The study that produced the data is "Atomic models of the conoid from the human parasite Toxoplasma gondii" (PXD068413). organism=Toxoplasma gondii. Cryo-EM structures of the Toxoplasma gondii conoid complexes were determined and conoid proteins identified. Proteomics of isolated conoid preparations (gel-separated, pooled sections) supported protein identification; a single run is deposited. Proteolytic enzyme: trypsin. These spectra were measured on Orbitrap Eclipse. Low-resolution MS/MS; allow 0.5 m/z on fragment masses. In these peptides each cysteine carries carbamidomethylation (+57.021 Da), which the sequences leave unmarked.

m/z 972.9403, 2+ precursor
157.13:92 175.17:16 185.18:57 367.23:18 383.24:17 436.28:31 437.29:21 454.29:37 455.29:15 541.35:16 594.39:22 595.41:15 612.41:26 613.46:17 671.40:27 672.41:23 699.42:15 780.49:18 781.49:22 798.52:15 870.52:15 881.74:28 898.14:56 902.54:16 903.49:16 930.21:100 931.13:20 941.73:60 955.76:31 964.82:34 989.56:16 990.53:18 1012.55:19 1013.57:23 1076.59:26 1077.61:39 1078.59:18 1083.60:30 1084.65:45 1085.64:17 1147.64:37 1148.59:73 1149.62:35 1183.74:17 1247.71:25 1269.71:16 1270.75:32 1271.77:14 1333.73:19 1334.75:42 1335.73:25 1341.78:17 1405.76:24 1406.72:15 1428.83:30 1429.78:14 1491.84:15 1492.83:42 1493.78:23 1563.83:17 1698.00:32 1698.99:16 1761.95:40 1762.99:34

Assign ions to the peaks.
175.17 is y1 +R, 437.29 is y3 +M(ox)D, 671.40 is y5 +PH, 902.54 is y8 +GSS, 989.56 is y9 +S, 1076.59 is y10 +S, 1147.64 is y11 +A, 1333.73 is y13 +SV, 1491.84 is y15 +SA, 185.18 is b2 +SP, 383.24 is b4 +PT, 454.29 is b5 +A, 541.35 is b6 +S, 612.41 is b7 +A, 699.42 is b8 +S, 798.52 is b9 +V, 436.28 is b5-H2O, 594.39 is b7-H2O, 780.49 is b9-H2O, 781.49 is b9-NH3, 157.13 is a2, 455.29 is b5+i

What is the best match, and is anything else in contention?
SPPTASASVASSGSSPHM(ox)DR
Confidence: secure

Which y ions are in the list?
y1, y3, y5, y8, y9, y10, y11, y13 and y15.